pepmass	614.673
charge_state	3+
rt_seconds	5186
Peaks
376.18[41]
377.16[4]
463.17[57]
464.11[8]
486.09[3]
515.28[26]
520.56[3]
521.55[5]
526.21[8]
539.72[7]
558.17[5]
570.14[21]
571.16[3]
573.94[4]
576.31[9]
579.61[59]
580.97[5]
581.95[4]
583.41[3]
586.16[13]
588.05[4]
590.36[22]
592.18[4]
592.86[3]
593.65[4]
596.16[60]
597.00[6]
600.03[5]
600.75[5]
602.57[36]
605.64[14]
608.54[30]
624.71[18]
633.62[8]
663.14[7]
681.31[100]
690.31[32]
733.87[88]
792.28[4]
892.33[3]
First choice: [TMT6plex]-TFLEGDWTSLSK[TMT6plex]
Confidence in the match: 0.90
Calculated monoisotopic mass: 1840.9977 Da
Matched intensity: 58%
Cleavages seen: 6 of 11
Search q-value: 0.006
From protein: Putative RNA-binding protein 15B (Rbm15b, Q6PHZ5)
Observed mass: 1840.997 Da
Order taken from the database: T1-D6
Peak identities: 376.18 = y1, 463.17 = y2, 576.31 = y3, 892.33 = b6, 539.72 = b7++, 590.36 = b8++, 633.62 = b9++, 690.31 = b10++, 733.87 = b11++, 624.71 = b9-H2O++, 681.31 = b10-H2O++, 608.54 = precursor-H2O+++, 377.16 = y1 iso1, 464.11 = y2 iso1

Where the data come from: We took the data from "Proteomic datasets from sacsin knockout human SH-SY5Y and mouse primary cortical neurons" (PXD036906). The origin of the sample is Mus musculus. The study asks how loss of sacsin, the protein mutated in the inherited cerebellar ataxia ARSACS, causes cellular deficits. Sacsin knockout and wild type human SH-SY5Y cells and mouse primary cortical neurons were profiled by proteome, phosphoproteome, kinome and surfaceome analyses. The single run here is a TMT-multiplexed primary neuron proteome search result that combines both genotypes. Enzyme used for proteolysis: trypsin. The peptide ions were fragmented by CID. The fragment scans are low resolution (about ±0.5 m/z).